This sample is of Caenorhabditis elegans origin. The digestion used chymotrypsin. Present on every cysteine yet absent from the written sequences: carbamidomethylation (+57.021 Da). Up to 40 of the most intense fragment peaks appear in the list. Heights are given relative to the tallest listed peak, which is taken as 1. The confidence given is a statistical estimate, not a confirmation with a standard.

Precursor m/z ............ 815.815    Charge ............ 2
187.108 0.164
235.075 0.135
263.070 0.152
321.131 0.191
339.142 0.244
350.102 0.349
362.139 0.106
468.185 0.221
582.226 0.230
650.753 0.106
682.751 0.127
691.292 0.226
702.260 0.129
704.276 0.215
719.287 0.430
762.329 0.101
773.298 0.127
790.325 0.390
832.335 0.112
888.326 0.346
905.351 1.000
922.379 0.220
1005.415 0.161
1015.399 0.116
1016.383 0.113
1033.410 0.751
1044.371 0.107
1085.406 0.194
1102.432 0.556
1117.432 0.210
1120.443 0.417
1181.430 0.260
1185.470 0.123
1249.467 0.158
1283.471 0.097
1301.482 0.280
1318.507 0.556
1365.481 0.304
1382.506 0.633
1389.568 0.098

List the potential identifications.
SNHENHADQSM(ox)DVM - 0.99

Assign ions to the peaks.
{"int(SM(ox))": 235.075, "int(M(ox)D)": 263.070, "b3-H2O": 321.131, "b3": 339.142, "int(SM(ox)D)": 350.102, "int(M(ox)DV)": 362.139, "b4": 468.185, "b5": 582.226, "b12-H2O^2": 682.751, "a6": 691.292, "b6-NH3": 702.260, "b6": 719.287, "a7": 762.329, "b7-NH3": 773.298, "b7": 790.325, "b8-NH3": 888.326, "b8": 905.351, "a9": 1005.415, "b9-H2O": 1015.399, "b9-NH3": 1016.383, "b9": 1033.410, "b10-H2O": 1102.432, "b10": 1120.443, "b11-H2O": 1249.467, "b12-CH4SO": 1318.507, "b12-NH3": 1365.481, "b12": 1382.506}

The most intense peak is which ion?
m/z 905.351 is b8: the first 8 residues (SNHENHAD), charge 1+.

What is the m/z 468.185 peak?
Ion b4 is the peak at m/z 468.185: the first 4 residues (SNHE), charge 1+.

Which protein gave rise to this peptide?
Synaptonemal complex protein 4 (syp-4, Q9N5K3), residues 396 to 409.

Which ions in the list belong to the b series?
b3, b4, b5, b6, b7, b8, b9, b10 and b12.